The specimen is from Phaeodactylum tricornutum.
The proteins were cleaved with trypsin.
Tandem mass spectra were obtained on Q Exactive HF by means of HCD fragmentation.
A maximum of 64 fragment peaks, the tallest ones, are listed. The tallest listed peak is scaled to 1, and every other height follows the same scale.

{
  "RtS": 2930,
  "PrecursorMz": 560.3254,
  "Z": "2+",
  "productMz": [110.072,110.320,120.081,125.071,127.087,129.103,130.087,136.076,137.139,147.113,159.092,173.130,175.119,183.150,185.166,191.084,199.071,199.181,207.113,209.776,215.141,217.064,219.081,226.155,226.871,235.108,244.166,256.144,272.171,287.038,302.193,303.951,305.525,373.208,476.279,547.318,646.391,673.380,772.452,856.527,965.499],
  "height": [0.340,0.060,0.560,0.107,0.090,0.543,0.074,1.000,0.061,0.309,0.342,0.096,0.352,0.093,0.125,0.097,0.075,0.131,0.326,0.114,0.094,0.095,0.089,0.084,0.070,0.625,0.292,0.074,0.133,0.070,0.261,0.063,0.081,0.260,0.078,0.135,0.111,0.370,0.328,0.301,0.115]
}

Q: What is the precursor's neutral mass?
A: Taking the proton mass 1.00728 off the m/z and then multiplying by 2 gives 1118.636 Da.

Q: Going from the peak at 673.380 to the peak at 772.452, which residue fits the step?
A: The observed gap, 99.072, agrees with the residue mass of valine (V), 99.068.

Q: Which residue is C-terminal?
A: The residue is lysine (K).

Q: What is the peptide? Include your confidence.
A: YAIVGLGTTPK
Certainty: 0.99

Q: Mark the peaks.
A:
m/z 129.103: y1-H2O
m/z 130.087: y1-NH3
m/z 136.076: Y immonium
m/z 147.113: y1
m/z 207.113: a2
m/z 226.155: y2-H2O
m/z 235.108: b2
m/z 244.166: y2
m/z 373.208: int LGTT
m/z 673.380: y7
m/z 772.452: y8
Likely interfering peptide: M(ox)DPLVASLTR, charge 2, m/z 559.80; its peaks: y1 175.119, y4 476.279, y5 547.318, y6 646.391, y8 856.527